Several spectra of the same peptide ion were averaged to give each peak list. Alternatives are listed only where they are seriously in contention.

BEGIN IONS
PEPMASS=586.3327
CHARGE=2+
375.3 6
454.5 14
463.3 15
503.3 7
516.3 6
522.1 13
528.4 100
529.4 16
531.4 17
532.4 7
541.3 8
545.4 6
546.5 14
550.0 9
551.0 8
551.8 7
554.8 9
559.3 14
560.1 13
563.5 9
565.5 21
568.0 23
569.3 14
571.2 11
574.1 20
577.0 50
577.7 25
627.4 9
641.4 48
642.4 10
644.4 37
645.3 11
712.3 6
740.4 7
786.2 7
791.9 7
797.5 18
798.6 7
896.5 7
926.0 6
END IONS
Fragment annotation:
ion	m/z
y4+	528.4
y5+	641.4
y6+	740.4
y7+	797.5
y8++	463.3
b3+	375.3
b5+	531.4
b6+	644.4
b6-NH3+	627.4
a5+	503.3
precursor-H2O++	577.0
y4+ iso1	529.4
b5+ iso1	532.4
y5+ iso1	642.4
b6+ iso1	645.3
y7+ iso1	798.6
ID: VFQGVIPQQR - firm, 99%
Modifications: none; Formula: C53H86N16O14; Matched intensity: 57%; Bonds covered: 5 of 9; Protein: E3 ubiquitin-protein ligase ubr11 (ubr11, O13731); Residues: 760-769; Taxon: Schizosaccharomyces pombe; Residues whose order the peaks leave open: V1-F2, P7-R10

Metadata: Origin (species): Schizosaccharomyces pombe. Dissociation method: CID. The fragment scans are low resolution (about ±0.5 m/z).